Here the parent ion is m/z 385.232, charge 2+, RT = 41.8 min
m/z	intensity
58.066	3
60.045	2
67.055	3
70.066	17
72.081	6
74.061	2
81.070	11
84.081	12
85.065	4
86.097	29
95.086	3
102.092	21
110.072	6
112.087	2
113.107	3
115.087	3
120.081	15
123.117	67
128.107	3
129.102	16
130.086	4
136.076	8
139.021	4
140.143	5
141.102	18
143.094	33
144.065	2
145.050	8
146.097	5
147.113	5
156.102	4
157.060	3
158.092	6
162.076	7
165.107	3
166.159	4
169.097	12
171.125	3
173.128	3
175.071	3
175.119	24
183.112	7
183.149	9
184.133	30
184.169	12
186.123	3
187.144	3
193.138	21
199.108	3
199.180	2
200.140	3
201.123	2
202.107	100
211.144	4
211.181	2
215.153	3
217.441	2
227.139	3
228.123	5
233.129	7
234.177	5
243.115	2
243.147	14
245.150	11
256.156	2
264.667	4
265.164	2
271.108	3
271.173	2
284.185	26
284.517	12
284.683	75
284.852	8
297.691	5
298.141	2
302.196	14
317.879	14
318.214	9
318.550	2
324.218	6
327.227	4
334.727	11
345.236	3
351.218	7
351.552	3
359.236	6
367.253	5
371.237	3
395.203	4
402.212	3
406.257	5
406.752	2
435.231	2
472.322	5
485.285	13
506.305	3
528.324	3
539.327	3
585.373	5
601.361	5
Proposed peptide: APEILAR, 45% or APELLAR, 45%
Observed mass: 768.449 Da
Peaks accounted for (first sequence): y1+ at 175.119 | y3+ at 359.236 | y4+ at 472.322 | y5+ at 601.361 | b2+ at 169.097 | b3+ at 298.141 | y1-NH3+ at 158.092 | b5-H2O+ at 506.305 | a2+ at 141.102 | Imm-P at 70.066 | Imm-L/I at 86.097 | Imm-R-NH3 at 112.087

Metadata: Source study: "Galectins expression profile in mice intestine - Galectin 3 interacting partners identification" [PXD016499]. Sample organism: Mus musculus. Experimental condition: strain: C57BL/6; material: jejunum enterocytes. Proteins were cut into peptides with trypsin. Fragmentation technique: HCD.